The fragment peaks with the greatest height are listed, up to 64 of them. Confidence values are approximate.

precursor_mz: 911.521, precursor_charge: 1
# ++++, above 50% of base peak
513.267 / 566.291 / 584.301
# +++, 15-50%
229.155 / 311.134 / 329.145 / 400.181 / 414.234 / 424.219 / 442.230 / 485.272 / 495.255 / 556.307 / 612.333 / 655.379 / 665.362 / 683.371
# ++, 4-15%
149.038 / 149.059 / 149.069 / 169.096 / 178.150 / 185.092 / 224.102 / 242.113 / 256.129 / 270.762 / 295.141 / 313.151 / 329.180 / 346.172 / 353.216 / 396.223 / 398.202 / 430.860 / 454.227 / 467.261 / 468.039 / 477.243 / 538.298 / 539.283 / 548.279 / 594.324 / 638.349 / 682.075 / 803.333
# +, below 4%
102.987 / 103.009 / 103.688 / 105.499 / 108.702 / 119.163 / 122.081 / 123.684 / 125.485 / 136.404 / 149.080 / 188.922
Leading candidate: APSGSLAVPL, tentative; alternatively PSGSLAVPLA, doubtful
More than one sequence is compatible with the scan.
Fragment matches for the first candidate:
584.301,b7
513.267,b6
566.291,b7-H2O
485.272,a6
556.307,a7
495.255,b6-H2O
683.371,b8
655.379,a8
442.230,int(PSGSL)
329.145,int(PSGS)
229.155,y2
400.181,b5
665.362,b8-H2O
313.151,b4
329.180,int(GSLA)
242.113,int(PSG)
224.102,int(PSG-H2O)
256.129,b3
185.092,int(PS)
169.096,b2

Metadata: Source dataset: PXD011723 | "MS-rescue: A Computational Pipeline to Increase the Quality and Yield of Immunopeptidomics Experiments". The sample material stems from Homo sapiens. Conditions of this sample: strain: Jurkat; material: cells; health: T-cell acute lymphoblastic leukemia; treatment: lysis with sodium deoxycholate; dose: 0.25% (w/v); extract: HLA class I immunoprecipitation (W6/32); fraction: pooled odd fractions. Measurement was carried out with no protease digestion. These spectra were measured on Orbitrap Fusion Lumos.